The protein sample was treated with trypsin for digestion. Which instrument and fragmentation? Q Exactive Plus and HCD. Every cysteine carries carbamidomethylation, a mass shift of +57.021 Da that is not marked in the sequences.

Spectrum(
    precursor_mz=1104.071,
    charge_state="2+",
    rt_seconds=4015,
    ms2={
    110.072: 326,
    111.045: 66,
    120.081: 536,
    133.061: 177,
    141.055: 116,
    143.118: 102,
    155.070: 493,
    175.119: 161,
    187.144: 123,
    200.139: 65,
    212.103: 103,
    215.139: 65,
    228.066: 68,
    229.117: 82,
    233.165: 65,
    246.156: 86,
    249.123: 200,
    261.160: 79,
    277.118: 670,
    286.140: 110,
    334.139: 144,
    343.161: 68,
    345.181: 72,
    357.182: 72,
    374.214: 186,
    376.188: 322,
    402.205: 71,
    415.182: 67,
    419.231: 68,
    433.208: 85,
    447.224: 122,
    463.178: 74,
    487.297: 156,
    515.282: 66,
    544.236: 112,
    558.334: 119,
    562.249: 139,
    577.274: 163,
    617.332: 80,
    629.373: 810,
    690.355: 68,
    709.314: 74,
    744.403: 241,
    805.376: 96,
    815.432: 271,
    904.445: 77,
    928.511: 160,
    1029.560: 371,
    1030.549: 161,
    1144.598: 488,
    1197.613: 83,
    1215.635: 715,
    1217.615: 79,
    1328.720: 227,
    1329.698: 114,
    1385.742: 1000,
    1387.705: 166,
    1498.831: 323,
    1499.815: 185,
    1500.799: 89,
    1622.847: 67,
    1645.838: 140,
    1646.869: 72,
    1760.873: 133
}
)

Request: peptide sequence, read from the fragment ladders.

Neutral precursor mass: 2206.127 Da, from m/z 1104.071 at charge 2+.

Beginning at water plus a proton (19.018), read the y ions from the C-terminus:
y1 175.119: +156.101 = R
y2 246.156: +71.037 = A
y3 374.214: +128.058 = Q
y4 487.297: +113.083 = L/I
y5 558.334: +71.037 = A
y6 629.373: +71.039 = A
y7 744.403: +115.030 = D
y8 815.432: +71.029 = A
y9 928.511: +113.079 = L/I
y10 1029.560: +101.049 = T
y11 1144.598: +115.038 = D
y12 1215.635: +71.037 = A
y13 1328.720: +113.085 = L/I
y14 1385.742: +57.022 = G
y15 1498.831: +113.089 = L/I
The whole peptide (MH+) lies 708.30 above the last y ion, matching an unread stretch

Beginning at a proton (1.007), read the b ions from the N-terminus:
b2 277.118: +276.111 = a gap that fits E + F (order open)
b3 376.188: +99.070 = V
b4 447.224: +71.036 = A
b5 562.249: +115.025 = D
b6 709.314: +147.065 = F

Together the steps give (276.111 Da)VADFLGLADTLADAALQAR, with each open stretch written as its mass. Leu and Ile weigh the same, so both are written L.

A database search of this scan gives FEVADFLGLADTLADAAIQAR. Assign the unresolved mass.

- FE: calculated 276.111, observed 276.111
Whole peptide: calculated 2206.127 Da, measured 2206.127.

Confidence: almost certain
Peak labels:
| m/z | ion |
|---|---|
| 120.081 | F immonium |
| 175.119 | y1 |
| 187.144 | int. TL-28 |
| 215.139 | int. TL |
| 229.117 | int. EV |
| 233.165 | int. FL-28 |
| 246.156 | y2 |
| 249.123 | a2 |
| 261.160 | int. FL |
| 277.118 | b2 |
| 286.140 | int. VAD |
| 334.139 | int. ADF |
| 357.182 | y3-17 |
| 374.214 | y3 |
| 376.188 | b3 |
| 415.182 | int. EVAD |
| 419.231 | a4 |
| 433.208 | int. VADF |
| 447.224 | b4 |
| 487.297 | y4 |
| 515.282 | y10^2+ |
| 544.236 | b5-18 |
| 558.334 | y5 |
| 562.249 | b5 |
| 629.373 | y6 |
| 709.314 | b6 |
| 744.403 | y7 |
| 815.432 | y8 |
| 928.511 | y9 |
| 1029.560 | y10 |
| 1030.549 | y20^2+ |
| 1144.598 | y11 |
| 1197.613 | y12-18 |
| 1215.635 | y12 |
| 1328.720 | y13 |
| 1385.742 | y14 |
| 1498.831 | y15 |